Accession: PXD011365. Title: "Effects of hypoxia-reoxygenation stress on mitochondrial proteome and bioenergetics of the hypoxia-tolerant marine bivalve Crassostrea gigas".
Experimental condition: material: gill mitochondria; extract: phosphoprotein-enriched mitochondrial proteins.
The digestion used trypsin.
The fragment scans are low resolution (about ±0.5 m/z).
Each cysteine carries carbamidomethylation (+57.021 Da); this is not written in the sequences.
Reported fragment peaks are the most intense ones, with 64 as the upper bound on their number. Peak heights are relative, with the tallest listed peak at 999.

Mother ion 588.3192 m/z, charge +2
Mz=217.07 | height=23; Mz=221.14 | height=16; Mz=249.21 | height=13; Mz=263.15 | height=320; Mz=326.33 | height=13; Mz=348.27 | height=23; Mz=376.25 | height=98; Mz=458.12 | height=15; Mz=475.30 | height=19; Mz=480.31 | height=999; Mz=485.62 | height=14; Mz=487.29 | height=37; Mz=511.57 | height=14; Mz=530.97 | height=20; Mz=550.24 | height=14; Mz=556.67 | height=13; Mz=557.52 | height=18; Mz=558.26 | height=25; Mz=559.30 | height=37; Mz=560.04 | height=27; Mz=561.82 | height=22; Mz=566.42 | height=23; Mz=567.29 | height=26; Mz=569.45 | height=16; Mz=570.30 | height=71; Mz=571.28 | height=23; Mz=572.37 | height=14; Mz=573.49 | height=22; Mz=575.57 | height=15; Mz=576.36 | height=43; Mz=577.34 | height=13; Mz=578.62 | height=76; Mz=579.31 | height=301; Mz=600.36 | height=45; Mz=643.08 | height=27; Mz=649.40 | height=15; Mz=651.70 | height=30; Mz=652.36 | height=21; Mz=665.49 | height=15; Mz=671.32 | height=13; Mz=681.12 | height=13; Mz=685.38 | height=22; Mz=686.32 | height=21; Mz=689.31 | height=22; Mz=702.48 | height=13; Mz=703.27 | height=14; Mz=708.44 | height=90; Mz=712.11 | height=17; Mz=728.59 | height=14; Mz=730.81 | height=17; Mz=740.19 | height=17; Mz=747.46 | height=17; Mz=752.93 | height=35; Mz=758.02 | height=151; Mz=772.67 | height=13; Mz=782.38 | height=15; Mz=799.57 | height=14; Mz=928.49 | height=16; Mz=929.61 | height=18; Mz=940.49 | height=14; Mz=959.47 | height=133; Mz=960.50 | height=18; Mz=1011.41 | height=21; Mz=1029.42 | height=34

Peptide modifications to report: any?
Negative.

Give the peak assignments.
217.07 b2
480.31 y8²⁺
487.29 y4
530.97 y9²⁺
558.26 b5-H2O
579.31 precursor-H2O²⁺
600.36 y5
689.31 b6
959.47 y8
960.50 y8 13C
1011.41 b9-H2O
1029.42 b9

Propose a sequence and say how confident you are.
* DTPDFIQVLK 0.99

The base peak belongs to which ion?
m/z 480.31 = y8²⁺; the last 8 residues (PDFIQVLK), charge 2+.

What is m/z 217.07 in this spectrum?
m/z 217.07 is due to b2, that is, the first 2 residues (DT), charge 1+.